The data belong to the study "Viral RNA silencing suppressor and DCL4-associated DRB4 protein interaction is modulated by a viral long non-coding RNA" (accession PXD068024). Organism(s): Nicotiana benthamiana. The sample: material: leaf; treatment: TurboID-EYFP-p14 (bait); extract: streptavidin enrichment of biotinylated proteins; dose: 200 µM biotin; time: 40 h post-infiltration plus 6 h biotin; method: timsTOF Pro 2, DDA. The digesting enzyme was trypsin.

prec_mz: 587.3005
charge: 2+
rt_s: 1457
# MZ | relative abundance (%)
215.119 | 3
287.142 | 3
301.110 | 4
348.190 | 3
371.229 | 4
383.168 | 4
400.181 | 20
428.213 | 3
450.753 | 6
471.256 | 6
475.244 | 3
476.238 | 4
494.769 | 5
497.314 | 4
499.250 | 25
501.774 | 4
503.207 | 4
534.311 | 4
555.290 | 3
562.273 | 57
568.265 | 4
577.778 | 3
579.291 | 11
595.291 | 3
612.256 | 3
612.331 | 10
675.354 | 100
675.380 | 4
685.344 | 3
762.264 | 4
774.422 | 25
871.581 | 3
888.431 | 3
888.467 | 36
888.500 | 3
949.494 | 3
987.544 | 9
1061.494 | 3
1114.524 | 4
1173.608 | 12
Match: ADVNVISWNR (prob. 0.99)
Mods: none
Precursor error: -6.3 ppm
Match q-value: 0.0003
Observed mass: 1172.586 Da
Labelled peaks: 675.354 y5, 562.273 y4, 888.467 y7, 774.422 y6, 499.250 b5, 400.181 b4, 612.331 b6, 987.544 y8, 471.256 a5, 428.213 int DVNV, 475.244 y3